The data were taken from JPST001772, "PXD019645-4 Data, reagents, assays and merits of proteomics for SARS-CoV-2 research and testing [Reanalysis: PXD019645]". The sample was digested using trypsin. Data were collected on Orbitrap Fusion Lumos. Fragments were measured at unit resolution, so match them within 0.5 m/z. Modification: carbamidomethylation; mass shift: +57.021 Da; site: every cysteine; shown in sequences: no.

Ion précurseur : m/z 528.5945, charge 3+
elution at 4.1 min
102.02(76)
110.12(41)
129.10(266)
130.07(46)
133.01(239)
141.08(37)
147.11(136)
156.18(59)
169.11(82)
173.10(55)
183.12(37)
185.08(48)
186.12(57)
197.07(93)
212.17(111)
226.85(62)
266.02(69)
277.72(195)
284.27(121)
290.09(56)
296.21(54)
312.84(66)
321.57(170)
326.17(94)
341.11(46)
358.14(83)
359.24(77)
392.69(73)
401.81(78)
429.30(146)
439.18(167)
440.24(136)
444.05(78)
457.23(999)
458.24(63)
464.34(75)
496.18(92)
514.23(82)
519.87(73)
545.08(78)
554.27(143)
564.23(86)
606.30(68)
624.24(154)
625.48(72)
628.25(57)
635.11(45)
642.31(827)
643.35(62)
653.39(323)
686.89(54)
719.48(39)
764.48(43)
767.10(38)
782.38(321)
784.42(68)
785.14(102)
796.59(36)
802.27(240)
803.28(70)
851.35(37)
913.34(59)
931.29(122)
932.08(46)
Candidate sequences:
1. KGTAVPVECPTCHK 99%
Formula: C66H110N20O21S2
Precursor error: +1.3 ppm
Share of listed intensity explained: 63%
Bonds covered: 9 of 13
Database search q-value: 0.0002
Ion assignments: 110.12 [imm(H)]; 129.10 [y1-H2O]; 147.11 [y1]; 169.11 [b2-NH3]; 186.12 [b2]; 277.72 [b6++]; 284.27 [y2]; 321.57 [y5++]; 341.11 [b4-NH3]; 358.14 [b4]; 439.18 [b5-H2O]; 457.23 [b5]; 458.24 [b5 iso1]; 554.27 [b6]; 564.23 [y9++]; 624.24 [y5-H2O]; 642.31 [y5]; 643.35 [y5 iso1]; 653.39 [b7]; 782.38 [b8]; 802.27 [y6]; 803.28 [y6 iso1]; 913.34 [y7-H2O]; 931.29 [y7]